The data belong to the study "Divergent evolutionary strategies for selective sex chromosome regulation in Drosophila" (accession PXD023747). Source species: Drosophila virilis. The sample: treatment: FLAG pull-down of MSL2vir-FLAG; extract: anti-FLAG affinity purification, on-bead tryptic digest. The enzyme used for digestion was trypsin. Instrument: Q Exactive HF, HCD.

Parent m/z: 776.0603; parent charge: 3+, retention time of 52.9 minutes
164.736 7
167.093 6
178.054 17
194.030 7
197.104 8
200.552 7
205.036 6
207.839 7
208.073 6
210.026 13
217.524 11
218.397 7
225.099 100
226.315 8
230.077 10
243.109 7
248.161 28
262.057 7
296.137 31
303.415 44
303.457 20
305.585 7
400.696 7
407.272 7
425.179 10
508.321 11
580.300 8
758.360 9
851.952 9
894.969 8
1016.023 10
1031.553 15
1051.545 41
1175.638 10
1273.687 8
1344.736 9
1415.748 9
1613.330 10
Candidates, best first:
1) SHAELSASQAALEKEHEFITK (0.99)
Modified residues: none
Precursor error: -0.4 ppm
Matched intensity: 53%
Bonds covered: 10 of 20
Protein: Histone acetyltransferase (Dvir\GJ16786, B4M8C2)
Protein positions: 526-546
Taxon: Drosophila virilis
Measured neutral mass: 2325.159 Da
Order not fixed by the main ion series: S1-H2, S6-Q9, L12-E13, K14-E17, F18-I19, T20-K21
Peak assignments: 197.10 is a2; 225.10 is b2; 248.16 is y2; 296.14 is b3; 425.18 is b4; 508.32 is y4; 894.97 is y16^2; 1016.02 is y18^2; 1031.55 is y8; 1051.55 is y19^2; 1273.69 is y10; 1344.74 is y11; 1415.75 is y12